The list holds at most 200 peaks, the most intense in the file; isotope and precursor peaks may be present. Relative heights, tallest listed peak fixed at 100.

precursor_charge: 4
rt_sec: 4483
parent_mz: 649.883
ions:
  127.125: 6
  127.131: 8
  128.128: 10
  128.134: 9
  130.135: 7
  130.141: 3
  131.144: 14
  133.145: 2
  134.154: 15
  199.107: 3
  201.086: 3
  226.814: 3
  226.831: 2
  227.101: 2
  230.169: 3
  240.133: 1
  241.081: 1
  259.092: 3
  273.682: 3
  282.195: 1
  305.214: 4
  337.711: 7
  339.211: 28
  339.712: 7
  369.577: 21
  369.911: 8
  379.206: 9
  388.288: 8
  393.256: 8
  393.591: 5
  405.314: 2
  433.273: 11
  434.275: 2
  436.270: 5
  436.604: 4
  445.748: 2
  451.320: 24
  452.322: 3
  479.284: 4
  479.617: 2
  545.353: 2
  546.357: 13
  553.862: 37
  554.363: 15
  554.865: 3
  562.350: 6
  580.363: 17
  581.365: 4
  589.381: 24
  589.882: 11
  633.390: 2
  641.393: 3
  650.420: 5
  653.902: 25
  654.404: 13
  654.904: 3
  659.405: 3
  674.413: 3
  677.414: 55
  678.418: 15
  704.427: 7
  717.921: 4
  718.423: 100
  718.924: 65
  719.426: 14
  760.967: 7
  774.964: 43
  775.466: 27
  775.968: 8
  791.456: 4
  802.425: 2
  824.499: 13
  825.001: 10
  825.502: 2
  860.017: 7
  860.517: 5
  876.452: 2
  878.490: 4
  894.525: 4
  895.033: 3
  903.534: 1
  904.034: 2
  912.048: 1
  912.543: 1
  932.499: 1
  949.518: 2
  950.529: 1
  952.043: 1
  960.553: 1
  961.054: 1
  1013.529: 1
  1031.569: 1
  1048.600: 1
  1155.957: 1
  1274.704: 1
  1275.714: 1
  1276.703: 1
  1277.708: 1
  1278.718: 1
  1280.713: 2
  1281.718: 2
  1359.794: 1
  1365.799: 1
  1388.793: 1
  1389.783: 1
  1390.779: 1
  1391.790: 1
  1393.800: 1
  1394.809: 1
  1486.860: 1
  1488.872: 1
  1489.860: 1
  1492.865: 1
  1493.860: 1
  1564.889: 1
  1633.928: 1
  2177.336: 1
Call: (tmtpro)-GAIQK(tmtpro)AEEIVASNPEK(tmtpro)
Reliability: 99%
Theoretical neutral mass: 2595.5054 Da
Matched intensity: 83%
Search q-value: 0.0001
Neutral mass: 2595.503 Da
Stretches of unproven order: G1-A2
Labelled peaks: reporter ion = 127.125, reporter ion = 127.131, reporter ion = 128.128, reporter ion = 128.134, reporter ion = 130.135, reporter ion = 130.141, reporter ion = 131.144, reporter ion = 133.145, reporter ion = 134.154, int(PE-CO) = 199.107, int(AE) = 201.086, int(PE) = 227.101, int(EE-H2O) = 241.081, int(EE) = 259.092, intact tag = 305.214, y3++ = 339.211, y3++ iso1 = 339.712, b2 = 433.273, b2 iso1 = 434.275, y1 = 451.320, y1 iso1 = 452.322, b5-NH3++ = 545.353, b3 = 546.357, b5++ = 553.862, b5++ iso1 = 554.363, b5++ iso2 = 554.865, y2-H2O = 562.350, y2 = 580.363, y2 iso1 = 581.365, b6++ = 589.381, b6++ iso1 = 589.882, int(K(tmtpro)AE) = 633.390, b7++ = 653.902, b7++ iso1 = 654.404, b7++ iso2 = 654.904, y3-H2O = 659.405, b4 = 674.413, y3 = 677.414, y3 iso1 = 678.418, b8++ = 718.423, b8++ iso1 = 718.924, b8++ iso2 = 719.426, b9++ = 774.964, b9++ iso1 = 775.466, b9++ iso2 = 775.968, y4 = 791.456, b10++ = 824.499, b10++ iso1 = 825.001, b10++ iso2 = 825.502, b11++ = 860.017, b11++ iso1 = 860.517, y5 = 878.490, b12-H2O++ = 894.525, b12-H2O++ iso1 = 895.033, b12++ = 903.534, b12++ iso1 = 904.034, y6-NH3 = 932.499, y6 = 949.518, y6 iso1 = 950.529, b13-NH3++ = 952.043, b13++ = 960.553, b13++ iso1 = 961.054, y7-NH3 = 1031.569, y7 = 1048.600

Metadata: The peptides come from proteins digested with trypsin. Recorded on Orbitrap Fusion Lumos.